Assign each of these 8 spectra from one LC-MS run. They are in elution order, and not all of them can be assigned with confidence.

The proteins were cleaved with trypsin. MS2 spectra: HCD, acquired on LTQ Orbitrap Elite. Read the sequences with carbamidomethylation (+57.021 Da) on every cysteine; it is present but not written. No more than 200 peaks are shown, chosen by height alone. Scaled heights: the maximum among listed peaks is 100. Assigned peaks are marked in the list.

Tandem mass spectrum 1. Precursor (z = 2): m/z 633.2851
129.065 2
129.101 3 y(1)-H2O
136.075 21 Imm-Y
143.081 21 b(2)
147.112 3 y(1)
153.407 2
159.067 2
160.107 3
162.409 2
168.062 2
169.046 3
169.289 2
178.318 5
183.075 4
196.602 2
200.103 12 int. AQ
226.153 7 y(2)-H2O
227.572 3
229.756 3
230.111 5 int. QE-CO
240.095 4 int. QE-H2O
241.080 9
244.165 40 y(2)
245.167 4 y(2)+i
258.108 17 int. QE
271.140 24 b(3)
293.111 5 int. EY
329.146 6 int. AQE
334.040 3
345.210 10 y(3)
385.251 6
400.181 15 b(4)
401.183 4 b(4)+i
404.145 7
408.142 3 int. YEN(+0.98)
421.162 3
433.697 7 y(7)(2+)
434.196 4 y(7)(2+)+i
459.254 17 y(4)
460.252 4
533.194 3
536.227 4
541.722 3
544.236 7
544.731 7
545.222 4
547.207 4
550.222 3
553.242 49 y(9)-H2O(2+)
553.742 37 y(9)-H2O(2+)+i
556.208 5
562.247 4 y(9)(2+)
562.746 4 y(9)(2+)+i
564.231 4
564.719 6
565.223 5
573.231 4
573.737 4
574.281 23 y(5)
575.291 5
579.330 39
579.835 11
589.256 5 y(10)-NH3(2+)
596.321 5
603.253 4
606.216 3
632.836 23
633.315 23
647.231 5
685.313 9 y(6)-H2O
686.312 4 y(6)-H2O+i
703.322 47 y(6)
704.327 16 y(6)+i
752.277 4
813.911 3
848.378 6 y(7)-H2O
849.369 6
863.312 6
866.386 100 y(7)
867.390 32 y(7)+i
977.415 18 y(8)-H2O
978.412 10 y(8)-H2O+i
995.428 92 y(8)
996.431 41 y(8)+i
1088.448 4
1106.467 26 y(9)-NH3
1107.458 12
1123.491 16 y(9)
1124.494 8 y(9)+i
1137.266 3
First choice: AAQEYEN(+0.98)NTPK
Estimated probability: 0.98
Calculated mass: 1264.5572 Da | Observed mass: 1264.556 Da

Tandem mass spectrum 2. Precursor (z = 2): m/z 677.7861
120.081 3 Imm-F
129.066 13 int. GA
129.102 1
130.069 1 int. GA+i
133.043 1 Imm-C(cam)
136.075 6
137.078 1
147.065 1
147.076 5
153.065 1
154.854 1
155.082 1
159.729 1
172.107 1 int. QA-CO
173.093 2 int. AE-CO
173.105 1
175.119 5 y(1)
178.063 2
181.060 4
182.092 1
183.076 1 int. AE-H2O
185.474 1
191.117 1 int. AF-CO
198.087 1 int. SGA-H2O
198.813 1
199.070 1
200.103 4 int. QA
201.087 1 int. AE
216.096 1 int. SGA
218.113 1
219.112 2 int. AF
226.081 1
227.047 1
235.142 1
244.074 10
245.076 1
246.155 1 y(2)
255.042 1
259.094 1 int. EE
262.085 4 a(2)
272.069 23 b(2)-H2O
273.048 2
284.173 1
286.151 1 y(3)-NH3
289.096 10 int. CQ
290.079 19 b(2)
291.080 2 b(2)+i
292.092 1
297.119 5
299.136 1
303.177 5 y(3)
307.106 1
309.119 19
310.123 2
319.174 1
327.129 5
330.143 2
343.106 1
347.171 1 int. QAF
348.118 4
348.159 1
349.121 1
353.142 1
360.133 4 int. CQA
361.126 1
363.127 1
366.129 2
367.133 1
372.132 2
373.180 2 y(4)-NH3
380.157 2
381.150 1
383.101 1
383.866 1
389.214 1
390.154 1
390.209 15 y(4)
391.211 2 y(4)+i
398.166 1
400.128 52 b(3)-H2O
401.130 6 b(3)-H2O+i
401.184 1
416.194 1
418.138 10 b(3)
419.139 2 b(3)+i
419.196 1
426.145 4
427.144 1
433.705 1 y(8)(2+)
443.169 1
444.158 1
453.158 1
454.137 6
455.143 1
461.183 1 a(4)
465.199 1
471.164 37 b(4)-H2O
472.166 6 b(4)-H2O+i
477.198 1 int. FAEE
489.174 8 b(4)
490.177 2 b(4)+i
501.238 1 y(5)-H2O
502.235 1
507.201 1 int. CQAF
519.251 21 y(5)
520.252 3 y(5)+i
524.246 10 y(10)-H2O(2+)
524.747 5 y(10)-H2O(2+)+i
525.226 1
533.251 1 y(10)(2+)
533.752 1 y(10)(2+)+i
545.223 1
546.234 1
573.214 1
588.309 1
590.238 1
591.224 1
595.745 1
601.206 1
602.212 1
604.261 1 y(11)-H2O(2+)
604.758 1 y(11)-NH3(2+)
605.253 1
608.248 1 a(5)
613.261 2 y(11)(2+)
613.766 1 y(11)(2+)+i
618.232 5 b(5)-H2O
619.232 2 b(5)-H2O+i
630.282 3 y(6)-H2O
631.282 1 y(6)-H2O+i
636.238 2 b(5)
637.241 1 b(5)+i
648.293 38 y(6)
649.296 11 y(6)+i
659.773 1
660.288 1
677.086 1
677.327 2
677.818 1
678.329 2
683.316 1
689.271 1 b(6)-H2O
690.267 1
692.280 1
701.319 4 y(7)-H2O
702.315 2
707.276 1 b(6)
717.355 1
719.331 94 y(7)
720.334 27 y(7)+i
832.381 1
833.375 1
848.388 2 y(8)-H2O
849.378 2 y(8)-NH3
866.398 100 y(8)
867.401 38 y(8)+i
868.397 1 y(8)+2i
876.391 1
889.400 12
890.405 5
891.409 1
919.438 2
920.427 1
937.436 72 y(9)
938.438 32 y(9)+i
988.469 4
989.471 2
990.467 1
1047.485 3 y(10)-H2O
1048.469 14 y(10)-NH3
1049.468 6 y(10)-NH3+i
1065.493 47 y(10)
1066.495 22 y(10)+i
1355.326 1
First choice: Q(+0.98)CQAFAEESGAR
Estimated probability: 0.99
Calculated mass: 1353.5619 Da | Observed mass: 1353.558 Da

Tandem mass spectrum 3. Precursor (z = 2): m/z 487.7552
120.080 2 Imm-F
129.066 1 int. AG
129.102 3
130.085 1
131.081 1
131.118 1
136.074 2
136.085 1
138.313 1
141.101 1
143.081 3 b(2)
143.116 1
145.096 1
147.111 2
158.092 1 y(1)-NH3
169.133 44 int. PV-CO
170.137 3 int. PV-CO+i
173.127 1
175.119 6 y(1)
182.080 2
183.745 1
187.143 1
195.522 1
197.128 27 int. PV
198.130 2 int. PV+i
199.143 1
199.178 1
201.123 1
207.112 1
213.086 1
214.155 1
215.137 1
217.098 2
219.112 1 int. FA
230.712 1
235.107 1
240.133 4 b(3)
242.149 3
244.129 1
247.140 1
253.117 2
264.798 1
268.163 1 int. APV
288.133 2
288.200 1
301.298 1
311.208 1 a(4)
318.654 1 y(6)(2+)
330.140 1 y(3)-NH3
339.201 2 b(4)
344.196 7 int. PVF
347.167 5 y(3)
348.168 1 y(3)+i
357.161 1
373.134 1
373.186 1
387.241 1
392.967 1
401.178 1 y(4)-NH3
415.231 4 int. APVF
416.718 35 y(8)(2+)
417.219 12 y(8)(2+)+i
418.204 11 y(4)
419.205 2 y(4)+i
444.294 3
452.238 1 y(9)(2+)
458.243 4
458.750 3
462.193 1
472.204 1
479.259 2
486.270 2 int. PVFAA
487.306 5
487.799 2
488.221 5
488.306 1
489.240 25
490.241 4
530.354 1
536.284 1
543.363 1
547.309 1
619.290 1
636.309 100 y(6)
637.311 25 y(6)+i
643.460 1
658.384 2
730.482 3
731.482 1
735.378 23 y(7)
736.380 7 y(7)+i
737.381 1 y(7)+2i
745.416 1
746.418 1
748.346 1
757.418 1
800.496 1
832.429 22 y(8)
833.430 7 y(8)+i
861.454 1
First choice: AAPVFAAGDR
Estimated probability: 0.99
Calculated mass: 973.4981 Da | Observed mass: 973.496 Da

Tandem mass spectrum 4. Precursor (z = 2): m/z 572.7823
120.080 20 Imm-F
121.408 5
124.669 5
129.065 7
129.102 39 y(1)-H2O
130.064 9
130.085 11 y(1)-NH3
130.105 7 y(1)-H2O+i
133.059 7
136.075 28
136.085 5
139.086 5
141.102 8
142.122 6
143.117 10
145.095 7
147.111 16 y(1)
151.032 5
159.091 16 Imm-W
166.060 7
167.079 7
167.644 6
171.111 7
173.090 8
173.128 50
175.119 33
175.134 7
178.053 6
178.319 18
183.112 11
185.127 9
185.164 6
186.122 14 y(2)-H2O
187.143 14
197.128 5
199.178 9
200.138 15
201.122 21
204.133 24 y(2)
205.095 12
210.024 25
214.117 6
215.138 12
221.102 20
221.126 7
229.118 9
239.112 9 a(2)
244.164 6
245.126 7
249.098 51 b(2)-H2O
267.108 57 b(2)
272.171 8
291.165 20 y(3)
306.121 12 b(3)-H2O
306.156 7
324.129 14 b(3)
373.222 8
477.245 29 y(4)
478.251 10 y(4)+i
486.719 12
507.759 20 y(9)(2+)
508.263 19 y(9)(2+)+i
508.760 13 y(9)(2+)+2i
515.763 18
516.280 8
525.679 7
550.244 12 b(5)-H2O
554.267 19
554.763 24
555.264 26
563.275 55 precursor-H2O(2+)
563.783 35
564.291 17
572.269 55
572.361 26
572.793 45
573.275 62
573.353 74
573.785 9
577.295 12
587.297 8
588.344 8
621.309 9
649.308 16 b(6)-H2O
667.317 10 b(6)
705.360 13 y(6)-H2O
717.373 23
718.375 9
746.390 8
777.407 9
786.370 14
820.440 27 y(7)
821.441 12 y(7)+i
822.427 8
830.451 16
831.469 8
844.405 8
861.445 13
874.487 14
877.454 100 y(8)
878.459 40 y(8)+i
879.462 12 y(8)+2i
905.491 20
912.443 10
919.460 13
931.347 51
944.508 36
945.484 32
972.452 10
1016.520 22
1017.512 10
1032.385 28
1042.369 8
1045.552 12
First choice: EHGPFVWSGK at M+1
Estimated probability: 0.99
Calculated mass: 1142.5509 Da | Observed mass: 1143.550 Da (M+1 peak)

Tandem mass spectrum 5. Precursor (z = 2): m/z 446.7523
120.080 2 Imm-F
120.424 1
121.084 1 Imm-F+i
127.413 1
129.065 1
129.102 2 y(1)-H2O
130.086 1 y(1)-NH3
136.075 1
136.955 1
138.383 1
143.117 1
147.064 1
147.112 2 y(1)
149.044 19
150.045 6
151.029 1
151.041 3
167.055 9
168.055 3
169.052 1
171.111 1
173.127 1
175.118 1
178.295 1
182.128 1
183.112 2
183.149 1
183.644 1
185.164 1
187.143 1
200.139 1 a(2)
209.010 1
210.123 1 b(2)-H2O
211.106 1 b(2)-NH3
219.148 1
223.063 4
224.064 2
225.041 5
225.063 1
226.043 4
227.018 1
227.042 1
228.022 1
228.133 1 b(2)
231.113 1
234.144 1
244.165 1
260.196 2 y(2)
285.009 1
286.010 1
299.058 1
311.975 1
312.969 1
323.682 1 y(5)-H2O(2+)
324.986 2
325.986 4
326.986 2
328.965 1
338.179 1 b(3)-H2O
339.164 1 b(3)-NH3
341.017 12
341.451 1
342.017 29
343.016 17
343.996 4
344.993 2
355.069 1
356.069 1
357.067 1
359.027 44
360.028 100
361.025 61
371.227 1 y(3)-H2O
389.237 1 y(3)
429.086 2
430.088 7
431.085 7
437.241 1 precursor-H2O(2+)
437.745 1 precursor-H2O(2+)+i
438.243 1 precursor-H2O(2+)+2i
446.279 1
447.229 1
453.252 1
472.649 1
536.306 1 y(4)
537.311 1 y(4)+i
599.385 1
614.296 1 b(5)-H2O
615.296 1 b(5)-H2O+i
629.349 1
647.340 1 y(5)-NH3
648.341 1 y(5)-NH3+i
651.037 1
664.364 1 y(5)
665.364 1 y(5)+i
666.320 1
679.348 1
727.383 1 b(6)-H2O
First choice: QVQFELK at M+1
Estimated probability: 0.25
Observed mass: 891.490 Da (M+1 peak)

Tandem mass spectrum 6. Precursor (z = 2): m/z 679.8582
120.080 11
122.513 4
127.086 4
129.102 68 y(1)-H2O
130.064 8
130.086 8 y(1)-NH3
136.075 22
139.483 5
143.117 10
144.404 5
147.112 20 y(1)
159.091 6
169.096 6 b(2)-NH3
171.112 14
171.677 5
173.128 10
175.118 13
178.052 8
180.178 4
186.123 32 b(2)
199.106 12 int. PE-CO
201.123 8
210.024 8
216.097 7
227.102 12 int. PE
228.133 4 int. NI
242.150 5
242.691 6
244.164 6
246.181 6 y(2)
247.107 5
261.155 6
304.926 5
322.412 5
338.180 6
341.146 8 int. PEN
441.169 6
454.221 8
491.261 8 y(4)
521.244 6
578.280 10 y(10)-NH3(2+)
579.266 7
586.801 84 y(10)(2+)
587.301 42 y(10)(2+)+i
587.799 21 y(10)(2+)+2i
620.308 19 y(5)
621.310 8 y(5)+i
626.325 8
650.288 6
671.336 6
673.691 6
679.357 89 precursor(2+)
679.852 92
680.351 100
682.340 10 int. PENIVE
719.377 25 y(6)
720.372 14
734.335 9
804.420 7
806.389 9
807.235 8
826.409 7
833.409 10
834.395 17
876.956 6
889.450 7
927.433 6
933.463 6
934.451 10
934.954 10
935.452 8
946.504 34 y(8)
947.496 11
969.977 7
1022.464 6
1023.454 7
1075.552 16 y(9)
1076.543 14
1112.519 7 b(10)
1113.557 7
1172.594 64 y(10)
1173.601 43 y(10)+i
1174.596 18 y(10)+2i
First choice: GKPENIVENMVK at M+1
Estimated probability: 0.99
Calculated mass: 1356.7071 Da | Observed mass: 1357.702 Da (M+1 peak)

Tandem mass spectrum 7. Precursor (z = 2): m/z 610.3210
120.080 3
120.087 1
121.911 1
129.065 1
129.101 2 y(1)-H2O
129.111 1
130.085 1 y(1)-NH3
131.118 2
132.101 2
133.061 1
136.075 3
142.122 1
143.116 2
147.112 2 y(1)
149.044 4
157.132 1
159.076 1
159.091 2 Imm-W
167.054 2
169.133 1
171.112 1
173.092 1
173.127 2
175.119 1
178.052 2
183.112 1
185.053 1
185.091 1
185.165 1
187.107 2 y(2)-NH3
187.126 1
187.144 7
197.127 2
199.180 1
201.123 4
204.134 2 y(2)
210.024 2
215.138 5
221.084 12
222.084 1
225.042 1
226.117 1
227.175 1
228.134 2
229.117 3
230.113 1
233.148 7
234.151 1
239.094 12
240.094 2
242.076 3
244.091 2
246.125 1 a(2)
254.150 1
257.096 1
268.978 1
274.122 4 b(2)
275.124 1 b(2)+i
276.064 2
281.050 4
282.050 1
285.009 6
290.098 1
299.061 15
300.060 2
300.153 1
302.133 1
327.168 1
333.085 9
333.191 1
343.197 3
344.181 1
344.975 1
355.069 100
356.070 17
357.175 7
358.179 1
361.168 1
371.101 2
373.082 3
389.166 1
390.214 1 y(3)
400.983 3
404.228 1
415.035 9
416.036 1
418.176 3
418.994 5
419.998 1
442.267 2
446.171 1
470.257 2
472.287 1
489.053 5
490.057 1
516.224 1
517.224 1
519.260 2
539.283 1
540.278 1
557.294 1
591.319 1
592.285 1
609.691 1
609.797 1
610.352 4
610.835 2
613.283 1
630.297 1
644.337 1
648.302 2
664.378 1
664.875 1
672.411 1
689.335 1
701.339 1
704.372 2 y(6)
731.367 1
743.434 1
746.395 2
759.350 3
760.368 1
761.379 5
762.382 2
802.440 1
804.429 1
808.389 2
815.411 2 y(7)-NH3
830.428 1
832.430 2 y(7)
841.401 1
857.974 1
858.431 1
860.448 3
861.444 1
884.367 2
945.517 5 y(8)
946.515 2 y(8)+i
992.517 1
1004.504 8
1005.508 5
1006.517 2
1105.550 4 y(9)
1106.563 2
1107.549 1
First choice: LCLQNSLWGK at M+1
Estimated probability: 0.90
Calculated mass: 1217.6227 Da | Observed mass: 1218.627 Da (M+1 peak)

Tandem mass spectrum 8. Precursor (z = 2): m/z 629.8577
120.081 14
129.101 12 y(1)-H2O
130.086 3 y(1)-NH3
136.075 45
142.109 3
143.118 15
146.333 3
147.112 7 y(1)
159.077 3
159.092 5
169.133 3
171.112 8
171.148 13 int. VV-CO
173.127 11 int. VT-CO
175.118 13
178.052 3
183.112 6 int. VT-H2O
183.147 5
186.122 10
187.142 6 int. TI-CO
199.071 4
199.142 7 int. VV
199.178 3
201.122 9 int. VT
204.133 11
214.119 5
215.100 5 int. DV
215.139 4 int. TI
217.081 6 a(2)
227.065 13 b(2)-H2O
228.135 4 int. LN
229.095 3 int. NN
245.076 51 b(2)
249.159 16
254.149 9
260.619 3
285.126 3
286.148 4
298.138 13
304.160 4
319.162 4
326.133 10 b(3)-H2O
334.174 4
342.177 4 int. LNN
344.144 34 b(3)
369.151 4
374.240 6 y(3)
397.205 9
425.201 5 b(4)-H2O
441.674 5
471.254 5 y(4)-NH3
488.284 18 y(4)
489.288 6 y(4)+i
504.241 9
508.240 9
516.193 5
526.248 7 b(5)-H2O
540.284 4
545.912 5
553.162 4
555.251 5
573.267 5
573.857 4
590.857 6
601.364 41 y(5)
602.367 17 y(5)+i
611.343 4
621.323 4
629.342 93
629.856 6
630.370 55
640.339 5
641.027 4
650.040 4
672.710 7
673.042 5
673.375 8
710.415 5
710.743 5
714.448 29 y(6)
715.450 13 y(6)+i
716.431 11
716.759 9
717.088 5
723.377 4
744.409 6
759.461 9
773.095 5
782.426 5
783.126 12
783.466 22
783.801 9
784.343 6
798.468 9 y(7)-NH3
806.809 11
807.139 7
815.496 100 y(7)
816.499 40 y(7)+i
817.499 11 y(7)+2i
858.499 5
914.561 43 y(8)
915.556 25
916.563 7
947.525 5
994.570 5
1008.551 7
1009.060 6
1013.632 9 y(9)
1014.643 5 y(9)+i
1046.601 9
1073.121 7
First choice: EDVVTILNNLK at M+1
Estimated probability: 0.99
Calculated mass: 1256.6976 Da | Observed mass: 1257.701 Da (M+1 peak)